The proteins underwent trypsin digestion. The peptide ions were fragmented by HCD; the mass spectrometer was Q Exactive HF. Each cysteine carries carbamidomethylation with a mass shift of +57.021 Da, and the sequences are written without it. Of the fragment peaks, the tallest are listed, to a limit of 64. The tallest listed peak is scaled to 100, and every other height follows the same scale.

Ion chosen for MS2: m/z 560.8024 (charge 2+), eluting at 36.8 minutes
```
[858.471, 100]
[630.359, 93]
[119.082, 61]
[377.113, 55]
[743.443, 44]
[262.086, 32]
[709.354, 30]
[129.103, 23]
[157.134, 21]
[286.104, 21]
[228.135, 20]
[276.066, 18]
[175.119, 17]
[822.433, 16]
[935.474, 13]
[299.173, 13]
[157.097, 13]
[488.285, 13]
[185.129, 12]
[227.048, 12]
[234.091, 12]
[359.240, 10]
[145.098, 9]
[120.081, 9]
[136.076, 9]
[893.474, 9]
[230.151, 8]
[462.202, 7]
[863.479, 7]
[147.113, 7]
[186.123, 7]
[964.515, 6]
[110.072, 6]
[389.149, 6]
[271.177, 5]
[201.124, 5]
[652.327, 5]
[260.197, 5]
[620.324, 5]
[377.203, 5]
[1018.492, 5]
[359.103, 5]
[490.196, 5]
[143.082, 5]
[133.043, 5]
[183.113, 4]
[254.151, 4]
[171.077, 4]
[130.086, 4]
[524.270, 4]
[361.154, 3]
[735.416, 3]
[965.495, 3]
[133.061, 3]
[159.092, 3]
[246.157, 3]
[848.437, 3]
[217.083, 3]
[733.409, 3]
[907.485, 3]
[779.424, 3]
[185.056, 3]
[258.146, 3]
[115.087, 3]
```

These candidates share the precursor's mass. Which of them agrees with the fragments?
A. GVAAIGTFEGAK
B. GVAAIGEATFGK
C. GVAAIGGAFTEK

Best fit: C
In terms of matched b and y ions, the counts are 9 for A, 9 for B and 11 for C.

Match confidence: confident, 99%
Labelled peaks: 120.081 is immonium F; 129.103 is a2; 130.086 is y1-NH3; 147.113 is y1; 157.097 is b2; 228.135 is b3; 258.146 is y2-H2O; 271.177 is a4; 299.173 is b4; 377.203 is y3; 524.270 is y4; 652.327 is y6; 709.354 is y7; 822.433 is y8; 893.474 is y9; 964.515 is y10